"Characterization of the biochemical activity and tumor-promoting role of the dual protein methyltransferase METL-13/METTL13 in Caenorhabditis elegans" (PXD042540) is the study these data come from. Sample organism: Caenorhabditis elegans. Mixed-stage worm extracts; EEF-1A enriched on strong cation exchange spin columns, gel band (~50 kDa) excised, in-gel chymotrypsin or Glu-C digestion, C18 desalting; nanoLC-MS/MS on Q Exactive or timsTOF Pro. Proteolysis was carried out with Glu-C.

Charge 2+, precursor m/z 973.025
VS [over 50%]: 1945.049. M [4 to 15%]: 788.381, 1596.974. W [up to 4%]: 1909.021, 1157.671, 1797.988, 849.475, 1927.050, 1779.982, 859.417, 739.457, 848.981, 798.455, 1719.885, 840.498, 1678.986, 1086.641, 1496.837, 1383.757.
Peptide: IIKPGMVVTFAPQNVTTE
Assignment confidence: 90%
Chemical formula: C88H145N21O26S | Monoisotopic mass: 1944.0390 Da | Bond coverage: 7 of 17 | From protein: Elongation factor 1-alpha (eef-1A.1, P53013) | Position in protein: 271-288 | Organism: Caenorhabditis elegans | Observed mass: 1944.035 Da | Stretches of unproven order: I1-V7, V8-F10, P12-N14
Fragment assignments: 739.46 -> b7, 788.38 -> y7, 798.46 -> b15^2, 848.98 -> b16^2, 849.48 -> b16^2 iso1, 859.42 -> y8, 1086.64 -> b10, 1157.67 -> b11, 1496.84 -> b14, 1779.98 -> b17-18, 1797.99 -> b17, 1945.05 -> parent